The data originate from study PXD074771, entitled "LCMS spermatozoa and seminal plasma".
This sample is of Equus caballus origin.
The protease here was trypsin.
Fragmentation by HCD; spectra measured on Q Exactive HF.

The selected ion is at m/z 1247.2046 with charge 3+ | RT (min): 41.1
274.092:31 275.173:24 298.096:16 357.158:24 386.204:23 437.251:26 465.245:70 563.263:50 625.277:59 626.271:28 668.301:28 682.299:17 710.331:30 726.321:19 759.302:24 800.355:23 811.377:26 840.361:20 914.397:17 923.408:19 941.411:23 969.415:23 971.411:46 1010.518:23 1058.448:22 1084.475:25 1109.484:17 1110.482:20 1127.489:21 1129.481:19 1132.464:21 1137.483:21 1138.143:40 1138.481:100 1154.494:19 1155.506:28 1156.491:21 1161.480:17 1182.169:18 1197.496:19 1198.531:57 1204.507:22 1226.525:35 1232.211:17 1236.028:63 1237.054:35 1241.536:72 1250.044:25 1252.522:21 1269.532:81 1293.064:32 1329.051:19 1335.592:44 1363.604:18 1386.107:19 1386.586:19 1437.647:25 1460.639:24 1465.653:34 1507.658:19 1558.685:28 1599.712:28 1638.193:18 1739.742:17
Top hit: DVLHC[Carbamidomethyl]TNT[Formyl]WNPVC[Carbamidomethyl]ATDDITYHNIC[Carbamidomethyl]TFC[Carbamidomethyl]QQK
Estimated confidence: 75%
Alternatives: DVLHC[Carbamidomethyl]TNTWNPVC[Carbamidomethyl]AT[Formyl]DDITYHNIC[Carbamidomethyl]TFC[Carbamidomethyl]QQK (10%)
The peaks do not settle the modification site.
Protein match: Kazal-like domain-containing protein (LOC106781590, A0A3Q2I1A3)
Residues: 124-153
Protein's organism: Equus caballus
Neutral mass: 3738.592 Da
Peak labels (first sequence):
274.092 31 ?
275.173 24 y(2)+
298.096 16 int HC[Carbamidomethyl]
357.158 24 int PVC[Carbamidomethyl]
386.204 23 y(3)-NH3+
437.251 26 a(4)+
465.245 70 b(4)+
563.263 50 y(4)+
625.277 59 b(5)+
626.271 28 b(10)-H2O++
668.301 28 y(10)++
682.299 17 ?
710.331 30 y(5)+
726.321 19 b(6)+
759.302 24 ?
800.355 23 y(12)++
811.377 26 y(6)+
840.361 20 b(7)+
914.397 17 y(14)++
923.408 19 ?
941.411 23 a(8)+
969.415 23 b(8)+
971.411 46 y(7)+
1010.518 23 ?
1058.448 22 ?
1084.475 25 y(8)+
1109.484 17 ?
1110.482 20 ?
1127.489 21 a(9)+
1129.481 19 y(18)-NH3++
1132.464 21 ?
1137.483 21 b(9)-H2O+
1138.143 40 y(27)+++
1138.481 100 b(9)-NH3+
1154.494 19 ?
1155.506 28 b(9)+
1156.491 21 ?
1161.480 17 ?
1182.169 18 ?
1197.496 19 ?
1198.531 57 y(9)+
1204.507 22 ?
1226.525 35 ?
1232.211 17 ?
1236.028 63 y(20)++
1237.054 35 ?
1241.536 72 p-NH3+++
1250.044 25 ?
1252.522 21 b(10)-NH3+
1269.532 81 b(10)+
1293.064 32 y(21)++
1329.051 19 ?
1335.592 44 y(10)+
1363.604 18 ?
1386.107 19 y(22)++
1386.586 19 ?
1437.647 25 ?
1460.639 24 ?
1465.653 34 b(12)+
1507.658 19 y(24)++
1558.685 28 ?
1599.712 28 y(12)+
1638.193 18 y(26)++
1739.742 17 ?